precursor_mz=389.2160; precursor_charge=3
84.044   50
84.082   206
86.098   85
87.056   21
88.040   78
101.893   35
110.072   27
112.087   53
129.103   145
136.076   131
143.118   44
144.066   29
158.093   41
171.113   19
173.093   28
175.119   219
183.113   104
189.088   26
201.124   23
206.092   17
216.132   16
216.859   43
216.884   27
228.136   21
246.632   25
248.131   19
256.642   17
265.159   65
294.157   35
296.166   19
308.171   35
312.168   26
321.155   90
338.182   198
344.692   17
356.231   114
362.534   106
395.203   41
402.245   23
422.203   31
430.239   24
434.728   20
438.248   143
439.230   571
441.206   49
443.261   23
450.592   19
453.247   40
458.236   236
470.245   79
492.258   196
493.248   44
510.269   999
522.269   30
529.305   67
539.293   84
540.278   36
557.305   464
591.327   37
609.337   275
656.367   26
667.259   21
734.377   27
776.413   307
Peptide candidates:
  NSKGAVVATYR, 99%
Calculated monoisotopic mass: 1164.6251 Da | Error: +0.9 ppm | Cleavages seen: 6 of 10 | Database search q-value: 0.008 | Protein: Deaminated glutathione amidase (NIT1, Q86X76) | Position in protein: 150-160 | Precursor neutral mass: 1164.626 Da
Peak assignments: 175.119 (y1), 338.182 (y2), 439.230 (y3), 510.269 (y4), 609.337 (y5), 458.236 (b5), 557.305 (b6), 656.367 (b7), 158.093 (y1-NH3), 321.155 (y2-NH3), 422.203 (y3-NH3), 492.258 (y4-H2O), 246.632 (y4-H2O^2), 591.327 (y5-H2O), 296.166 (y5-H2O^2), 312.168 (b3-H2O), 441.206 (b5-NH3), 539.293 (b6-H2O), 540.278 (b6-NH3), 87.056 (a1), 430.239 (a5), 143.118 (int(AV-CO)), 171.113 (int(AV)), 173.093 (int(AT)), 228.136 (int(GAV)), 356.231 (int(KGAV)), 84.082 (immonium K-NH3), 112.087 (immonium R-NH3), 136.076 (immonium Y)

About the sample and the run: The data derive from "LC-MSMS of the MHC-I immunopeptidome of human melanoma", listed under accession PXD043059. Source organism: Homo sapiens. Experimental condition: extract: MHC class I immunoprecipitated peptides. No protease was used to prepare these peptides. The data come from orbitrap.